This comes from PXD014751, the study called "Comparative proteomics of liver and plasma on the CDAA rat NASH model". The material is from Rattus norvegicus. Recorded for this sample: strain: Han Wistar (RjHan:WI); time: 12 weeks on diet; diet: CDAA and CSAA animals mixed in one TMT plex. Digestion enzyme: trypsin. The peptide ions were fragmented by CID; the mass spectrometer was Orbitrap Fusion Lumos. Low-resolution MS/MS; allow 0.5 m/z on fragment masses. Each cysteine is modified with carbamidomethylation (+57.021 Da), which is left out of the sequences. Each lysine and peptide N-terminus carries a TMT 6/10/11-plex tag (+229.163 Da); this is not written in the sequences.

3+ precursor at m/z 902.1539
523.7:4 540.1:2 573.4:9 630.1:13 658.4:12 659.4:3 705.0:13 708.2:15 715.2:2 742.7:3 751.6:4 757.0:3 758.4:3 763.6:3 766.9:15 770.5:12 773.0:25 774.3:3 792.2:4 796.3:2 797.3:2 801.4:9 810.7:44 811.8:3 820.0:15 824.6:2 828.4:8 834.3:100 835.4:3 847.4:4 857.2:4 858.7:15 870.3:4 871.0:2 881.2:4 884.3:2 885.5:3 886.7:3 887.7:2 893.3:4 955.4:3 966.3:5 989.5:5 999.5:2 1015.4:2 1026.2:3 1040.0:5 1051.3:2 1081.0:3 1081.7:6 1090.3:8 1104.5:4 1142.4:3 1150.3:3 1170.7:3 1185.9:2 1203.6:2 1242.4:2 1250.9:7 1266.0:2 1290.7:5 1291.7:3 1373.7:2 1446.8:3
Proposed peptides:
1. KLGCEVLGVSVDSQFTHLAW, probability 99%
PTMs: only the fixed ones
Elemental formula: C117[13C]8H196N28[15N]2O34S
Precursor error: -2.3 ppm
Observed mass: 2703.440 Da
Peptide ends: one end was not made by the enzyme
Residues whose order the peaks leave open: K1-V6, S13-Q14, F15-T16
Fragment matches:
573.4	b6^2
630.1	b7^2
658.4	b8^2
708.2	b9^2
751.6	b10^2
766.9	b17-H2O^3
773.0	b17^3
774.3	y6
801.4	b11^2
810.7	b18^3
834.3	b19^3
858.7	b12^2
989.5	y8
1090.3	b16^2
1104.5	y9
1203.6	y10
1250.9	b19^2
1290.7	y11
1291.7	y11 isotope
1446.8	y13